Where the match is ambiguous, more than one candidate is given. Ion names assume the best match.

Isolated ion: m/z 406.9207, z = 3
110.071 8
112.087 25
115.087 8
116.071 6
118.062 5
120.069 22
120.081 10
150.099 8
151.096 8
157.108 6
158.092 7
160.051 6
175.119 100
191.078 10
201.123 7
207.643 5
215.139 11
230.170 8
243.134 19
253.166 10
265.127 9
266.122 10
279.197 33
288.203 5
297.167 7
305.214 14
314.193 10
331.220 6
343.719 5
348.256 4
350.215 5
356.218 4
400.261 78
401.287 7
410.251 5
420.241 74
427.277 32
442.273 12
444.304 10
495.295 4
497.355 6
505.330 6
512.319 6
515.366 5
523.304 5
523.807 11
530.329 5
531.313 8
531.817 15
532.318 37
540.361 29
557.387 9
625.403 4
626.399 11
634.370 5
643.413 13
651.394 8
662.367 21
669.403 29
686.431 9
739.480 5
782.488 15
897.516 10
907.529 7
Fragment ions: {"175.119": "y1", "400.261": "y6²⁺", "420.241": "b1", "279.197": "y4²⁺", "427.277": "y3-NH3", "540.361": "y4-NH3", "669.403": "y5-NH3", "112.087": "imm(R-NH3)", "662.367": "b3", "243.134": "IE internal", "782.488": "y6-NH3", "305.214": "tag ion", "215.139": "IE-CO internal", "444.304": "y3", "314.193": "y2-NH3", "557.387": "y4", "686.431": "y5", "158.092": "y1-NH3", "505.330": "a2", "157.108": "y1-H2O", "331.220": "y2", "512.319": "EILR internal", "634.370": "a3", "343.719": "y5²⁺", "356.218": "IEI internal"}
Possible sequences:
* [TMTpro]-DIEILRR, 99%
Formula: C47[13C]7H96N14[15N]2O15
Source protein: Rho-associated protein kinase 1 (ROCK1, Q13464)
Residues: 951-957
Protein's organism: Homo sapiens
Stretches of unproven order: none

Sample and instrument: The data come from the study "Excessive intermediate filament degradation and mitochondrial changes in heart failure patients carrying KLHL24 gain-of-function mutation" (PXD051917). Sample from Homo sapiens. Peptides were generated by digestion with trypsin. Note that the data were acquired on Orbitrap Exploris 480 with HCD fragmentation.